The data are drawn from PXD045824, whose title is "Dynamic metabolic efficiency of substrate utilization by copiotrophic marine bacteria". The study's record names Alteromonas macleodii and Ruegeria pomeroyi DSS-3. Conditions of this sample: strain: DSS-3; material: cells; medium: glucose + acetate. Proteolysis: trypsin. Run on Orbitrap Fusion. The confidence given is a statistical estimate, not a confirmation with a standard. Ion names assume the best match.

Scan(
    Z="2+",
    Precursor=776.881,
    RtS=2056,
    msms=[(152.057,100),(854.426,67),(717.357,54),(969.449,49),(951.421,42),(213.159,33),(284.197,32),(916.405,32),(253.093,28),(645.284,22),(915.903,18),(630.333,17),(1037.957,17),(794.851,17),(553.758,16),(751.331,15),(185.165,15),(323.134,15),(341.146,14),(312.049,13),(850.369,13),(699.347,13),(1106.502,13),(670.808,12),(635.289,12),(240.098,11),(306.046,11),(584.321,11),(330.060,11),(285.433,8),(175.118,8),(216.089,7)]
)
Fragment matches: y1 175.118, y7 630.333, y8 717.357, y9 854.426, y10 969.449, y11 1106.502, y11 2+ 553.758, y12 2+ 635.289, y13 2+ 670.808, b2 213.159, b3 284.197, b5 584.321, b6 699.347, a2 185.165, int. HD 253.093
Best match: VLAYHDHSGAGAQAR
Match confidence: confident
Elemental formula: C66H101N23O21 | Monoisotopic mass: 1551.7542 Da | Protein's organism: Ruegeria pomeroyi | Measured neutral mass: 1551.747 Da